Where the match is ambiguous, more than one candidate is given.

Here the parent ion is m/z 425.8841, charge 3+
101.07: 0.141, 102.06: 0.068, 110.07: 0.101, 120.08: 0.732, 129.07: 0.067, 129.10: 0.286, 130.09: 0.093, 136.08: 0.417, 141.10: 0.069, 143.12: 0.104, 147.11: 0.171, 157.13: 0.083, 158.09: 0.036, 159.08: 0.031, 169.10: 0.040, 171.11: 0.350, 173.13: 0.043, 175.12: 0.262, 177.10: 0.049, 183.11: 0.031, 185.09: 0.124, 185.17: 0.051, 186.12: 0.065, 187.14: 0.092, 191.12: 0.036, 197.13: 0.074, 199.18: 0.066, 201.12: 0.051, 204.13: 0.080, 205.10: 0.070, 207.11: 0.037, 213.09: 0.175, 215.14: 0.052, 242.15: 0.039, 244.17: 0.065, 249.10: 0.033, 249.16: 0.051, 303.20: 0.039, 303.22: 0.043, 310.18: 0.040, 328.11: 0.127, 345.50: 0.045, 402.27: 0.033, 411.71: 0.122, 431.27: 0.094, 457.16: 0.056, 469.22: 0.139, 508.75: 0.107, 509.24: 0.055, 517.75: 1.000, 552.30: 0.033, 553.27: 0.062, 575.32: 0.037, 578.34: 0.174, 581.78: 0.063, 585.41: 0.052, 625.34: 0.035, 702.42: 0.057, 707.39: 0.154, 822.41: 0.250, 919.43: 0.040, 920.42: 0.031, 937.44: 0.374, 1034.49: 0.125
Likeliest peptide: IGAPDDEFQKR
Chance of being right: 99%
Modified residues: none
Matched intensity: 68%
Bonds covered: 10 of 10
Observed mass: 1274.630 Da
Residues whose order the peaks leave open: none
Interpreted peaks: y1+ (175.12) | y2+ (303.22) | y3+ (431.27) | y4+ (578.34) | y5+ (707.39) | y6+ (822.41) | y6++ (411.71) | y7+ (937.44) | y7++ (469.22) | y8+ (1034.49) | y8++ (517.75) | y8+++ (345.50) | y9++ (553.27) | y10++ (581.78) | b2+ (171.11) | b3+ (242.15) | y1-NH3+ (158.09) | y7-H2O+ (919.43) | y7-NH3+ (920.42) | y8-H2O++ (508.75) | y8-NH3++ (509.24) | a2+ (143.12) | int. GA (129.07) | int. AP-CO (141.10) | int. AP (169.10) | int. PD-CO (185.09) | int. PD (213.09) | int. PDD (328.11) | int. PDDE (457.16) | immonium Q (101.07) | immonium E (102.06) | immonium F (120.08)

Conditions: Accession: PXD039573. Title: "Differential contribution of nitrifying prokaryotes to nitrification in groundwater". Proteins were digested with trypsin. MS/MS on Q Exactive HF, fragmentation by HCD.